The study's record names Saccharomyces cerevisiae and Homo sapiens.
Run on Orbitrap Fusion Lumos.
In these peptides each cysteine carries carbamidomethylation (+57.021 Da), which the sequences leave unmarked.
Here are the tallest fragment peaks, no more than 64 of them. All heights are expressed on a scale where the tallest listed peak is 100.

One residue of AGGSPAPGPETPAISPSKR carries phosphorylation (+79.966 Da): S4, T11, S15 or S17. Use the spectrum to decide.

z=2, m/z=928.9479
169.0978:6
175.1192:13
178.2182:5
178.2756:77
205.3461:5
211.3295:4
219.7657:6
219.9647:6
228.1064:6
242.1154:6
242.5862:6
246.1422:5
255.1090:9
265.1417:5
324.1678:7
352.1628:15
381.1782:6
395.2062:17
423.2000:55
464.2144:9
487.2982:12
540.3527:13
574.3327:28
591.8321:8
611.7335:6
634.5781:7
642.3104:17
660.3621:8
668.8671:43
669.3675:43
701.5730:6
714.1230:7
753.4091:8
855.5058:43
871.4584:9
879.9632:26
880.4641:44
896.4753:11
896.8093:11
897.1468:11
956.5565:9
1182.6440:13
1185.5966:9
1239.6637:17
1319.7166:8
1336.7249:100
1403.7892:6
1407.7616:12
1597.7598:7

S4 bears the modification, and the peptide is AGGS[Phospho]PAPGPETPAISPSKR. Ion(s) y13(2+) at 668.8671, y12 at 1239.6637 and y13 at 1336.7249: match for S4, no match for T11. On the basis of y13(2+) at 668.8671, y8 at 855.5058 and y13 at 1336.7249, the site that fits is S4, not S15. Judged by y13(2+) at 668.8671, y8 at 855.5058 and y13 at 1336.7249, the fit is to S4 and not to S17.

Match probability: 99%
Peak annotations: internal PA 169.0978, y1 175.1192, b4-H3PO4 255.1090, b5-H3PO4 352.1628, internal PGPE 381.1782, b6-H3PO4 423.2000, y4 487.2982, y5 574.3327, y11(2+) 591.8321, y13(2+) 668.8671, y13(2+)+i 669.3675, y8 855.5058, p-H3PO4(2+) 879.9632, p-H3PO4(2+)+i 880.4641, y9 956.5565, y11 1182.6440, b14-H3PO4 1185.5966, y12 1239.6637, y13 1336.7249, y14 1407.7616